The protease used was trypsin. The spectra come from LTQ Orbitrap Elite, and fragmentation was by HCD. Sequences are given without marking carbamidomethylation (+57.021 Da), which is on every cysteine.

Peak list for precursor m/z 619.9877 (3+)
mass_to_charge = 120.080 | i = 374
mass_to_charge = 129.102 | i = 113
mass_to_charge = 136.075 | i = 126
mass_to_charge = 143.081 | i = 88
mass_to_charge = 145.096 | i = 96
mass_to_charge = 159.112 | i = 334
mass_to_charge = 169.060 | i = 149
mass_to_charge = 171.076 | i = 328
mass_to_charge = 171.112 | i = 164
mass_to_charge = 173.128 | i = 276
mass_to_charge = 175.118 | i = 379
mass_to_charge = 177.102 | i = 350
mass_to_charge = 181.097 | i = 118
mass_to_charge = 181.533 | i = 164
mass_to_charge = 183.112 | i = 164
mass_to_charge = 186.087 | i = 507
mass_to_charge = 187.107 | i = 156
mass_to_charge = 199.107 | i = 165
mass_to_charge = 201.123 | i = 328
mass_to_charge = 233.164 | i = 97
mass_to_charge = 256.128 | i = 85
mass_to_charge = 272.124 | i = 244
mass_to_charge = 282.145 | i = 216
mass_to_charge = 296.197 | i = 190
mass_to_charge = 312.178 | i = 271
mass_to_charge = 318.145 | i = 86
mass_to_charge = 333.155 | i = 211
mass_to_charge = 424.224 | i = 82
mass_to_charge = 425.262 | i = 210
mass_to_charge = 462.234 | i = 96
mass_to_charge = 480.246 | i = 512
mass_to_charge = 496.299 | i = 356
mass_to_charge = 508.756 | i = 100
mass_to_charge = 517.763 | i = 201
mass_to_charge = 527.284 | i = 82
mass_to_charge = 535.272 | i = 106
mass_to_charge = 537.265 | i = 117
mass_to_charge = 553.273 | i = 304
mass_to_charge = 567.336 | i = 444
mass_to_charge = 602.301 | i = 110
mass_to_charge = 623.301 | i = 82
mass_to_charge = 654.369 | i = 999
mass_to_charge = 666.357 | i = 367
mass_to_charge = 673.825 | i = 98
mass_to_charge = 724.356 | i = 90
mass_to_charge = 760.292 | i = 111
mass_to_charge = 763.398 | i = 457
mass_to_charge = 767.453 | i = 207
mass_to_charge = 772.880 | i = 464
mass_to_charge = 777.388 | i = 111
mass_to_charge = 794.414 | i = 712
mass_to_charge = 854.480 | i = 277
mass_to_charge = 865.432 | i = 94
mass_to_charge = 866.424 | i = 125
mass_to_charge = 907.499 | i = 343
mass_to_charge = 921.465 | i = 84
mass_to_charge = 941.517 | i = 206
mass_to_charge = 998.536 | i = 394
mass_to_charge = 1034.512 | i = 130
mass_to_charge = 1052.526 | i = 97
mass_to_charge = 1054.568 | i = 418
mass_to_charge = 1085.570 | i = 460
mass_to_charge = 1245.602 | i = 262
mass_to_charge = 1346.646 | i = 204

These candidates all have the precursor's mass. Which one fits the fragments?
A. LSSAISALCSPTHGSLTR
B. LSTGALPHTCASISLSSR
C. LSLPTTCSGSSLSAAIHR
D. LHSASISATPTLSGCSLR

Answer: C, LSLPTTCSGSSLSAAIHR. Count of matched b and y ions: 2 for A, 2 for B, 18 for C and 2 for D.

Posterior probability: 0.99
Annotated peaks:
mz,ion
143.08,int AA
171.11,int PT-CO
173.13,a2
175.12,y1
181.10,int PT-H2O
183.11,b2-H2O
199.11,int PT
201.12,b2
296.20,b3-H2O
312.18,y2
425.26,y3
496.30,y4
567.34,y5
623.30,y12++
654.37,y6
673.83,y13++
724.36,y14++
767.45,y7
772.88,y15++
854.48,y8
941.52,y9
998.54,y10
1085.57,y11
1245.60,y12
1346.65,y13